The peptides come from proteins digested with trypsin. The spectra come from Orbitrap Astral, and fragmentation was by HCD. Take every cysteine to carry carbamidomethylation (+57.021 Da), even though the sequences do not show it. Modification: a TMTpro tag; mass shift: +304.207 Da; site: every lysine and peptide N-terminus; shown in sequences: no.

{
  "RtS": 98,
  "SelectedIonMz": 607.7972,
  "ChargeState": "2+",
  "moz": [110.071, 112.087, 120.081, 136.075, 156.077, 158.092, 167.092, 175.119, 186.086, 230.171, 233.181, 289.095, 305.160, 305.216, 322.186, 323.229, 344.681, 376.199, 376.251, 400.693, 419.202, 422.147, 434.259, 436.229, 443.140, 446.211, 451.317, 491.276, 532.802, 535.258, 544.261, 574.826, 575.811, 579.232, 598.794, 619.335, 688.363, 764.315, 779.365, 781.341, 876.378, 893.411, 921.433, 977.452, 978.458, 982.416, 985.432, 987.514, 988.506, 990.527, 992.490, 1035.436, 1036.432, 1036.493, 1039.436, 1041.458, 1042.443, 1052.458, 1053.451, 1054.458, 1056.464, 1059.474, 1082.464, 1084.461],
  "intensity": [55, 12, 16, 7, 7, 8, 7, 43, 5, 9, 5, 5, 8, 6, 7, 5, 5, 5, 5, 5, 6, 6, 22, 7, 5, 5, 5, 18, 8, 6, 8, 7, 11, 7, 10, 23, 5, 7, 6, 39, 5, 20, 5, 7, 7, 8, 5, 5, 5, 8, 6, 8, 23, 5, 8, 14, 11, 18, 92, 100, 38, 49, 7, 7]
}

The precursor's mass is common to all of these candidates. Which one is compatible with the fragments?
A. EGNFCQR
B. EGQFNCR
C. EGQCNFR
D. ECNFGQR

Option: C; peptide: EGQCNFR.

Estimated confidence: near certain, 99%
What each peak is:
175.119 → y1
322.186 → y2
436.229 → y3
781.341 → y6
434.259 → b1
491.276 → b2
619.335 → b3
779.365 → b4
893.411 → b5
158.092 → y1-NH3
305.160 → y2-NH3
419.202 → y3-NH3
579.232 → y4-NH3
764.315 → y6-NH3
876.378 → b5-NH3
598.794 → prec-H2O^2
422.147 → internal CNF
112.087 → immonium R-NH3
120.081 → immonium F
305.216 → cleaved tag